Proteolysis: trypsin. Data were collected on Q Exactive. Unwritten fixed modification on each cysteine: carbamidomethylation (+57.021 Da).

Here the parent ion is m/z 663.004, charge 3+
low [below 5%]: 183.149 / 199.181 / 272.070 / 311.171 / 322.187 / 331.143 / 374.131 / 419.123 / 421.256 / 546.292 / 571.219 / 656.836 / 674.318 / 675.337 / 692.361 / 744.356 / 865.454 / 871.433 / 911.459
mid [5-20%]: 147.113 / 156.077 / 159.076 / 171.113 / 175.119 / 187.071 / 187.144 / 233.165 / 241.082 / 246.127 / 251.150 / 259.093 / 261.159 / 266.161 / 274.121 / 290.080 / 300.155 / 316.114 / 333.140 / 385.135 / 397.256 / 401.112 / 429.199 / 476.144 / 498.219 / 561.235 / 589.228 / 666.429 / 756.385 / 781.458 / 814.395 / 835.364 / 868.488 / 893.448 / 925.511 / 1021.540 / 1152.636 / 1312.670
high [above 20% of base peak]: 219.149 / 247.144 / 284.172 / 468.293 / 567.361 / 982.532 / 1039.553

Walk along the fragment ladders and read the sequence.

Precursor neutral mass is 1985.990 Da (m/z 663.004, charge state 3+).

In the y series, reading runs from the C-terminus and begins at water plus a proton (19.018):
y1 147.113: +128.095 = K
y2 284.172: +137.059 = H
y3 397.256: +113.084 = L/I
y4 468.293: +71.037 = A
y5 567.361: +99.068 = V
y6 666.429: +99.068 = V
y7 781.458: +115.029 = D
y8 868.488: +87.030 = S
y9 925.511: +57.023 = G
y10 982.532: +57.021 = G
y11 1039.553: +57.021 = G
y12 1152.636: +113.083 = L/I
y13 1312.670: +160.034 = C(+57.02)
From the last y ion up to MH+: 674.33 = a gap, not read here

b series, reading in from the N-terminus, initial value a proton (1.007):
b2 247.144: +246.137 = a gap (could be F + V, in either order)
b ion 546.292: +299.148 = a gap (could be L/I + W, in either order)
b ion 675.337: +129.045 = E
b ion 835.364: +160.027 = C(+57.02)

Result: {246.137}{299.148}ECLGGGSDVVALHK, incomplete where a mass is shown. I and L are not distinguished.

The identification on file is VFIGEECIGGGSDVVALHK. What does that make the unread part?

- VF: calculated 246.137, observed 246.137
- IGE: calculated 299.148, observed 299.148
Its calculated mass is 1985.988 Da, and the precursor gives 1985.990.

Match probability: 0.99
Assignments: 147.113 (y1), 159.076 (internal GE-CO), 171.113 (internal IG), 187.071 (internal GE), 219.149 (a2), 233.165 (internal FI-CO), 241.082 (internal EE-H2O), 246.127 (internal CI-CO), 247.144 (b2), 251.150 (internal LH), 259.093 (internal EE), 261.159 (internal FI), 266.161 (y2-H2O), 272.070 (internal EC-H2O), 274.121 (internal CI), 284.172 (y2), 290.080 (internal EC), 300.155 (internal IGE), 316.114 (internal GEE), 322.187 (internal ALH), 331.143 (internal CIG), 397.256 (y3), 401.112 (internal EEC-H2O), 419.123 (internal EEC), 421.256 (internal VALH), 429.199 (internal IGEE), 468.293 (y4), 476.144 (internal GEEC), 546.292 (b5), 567.361 (y5), 656.836 (y13²⁺), 666.429 (y6), 675.337 (b6), 781.458 (y7), 814.395 (y16²⁺), 835.364 (b7), 868.488 (y8), 925.511 (y9), 982.532 (y10), 1021.540 (y11-H2O), 1039.553 (y11), 1152.636 (y12), 1312.670 (y13)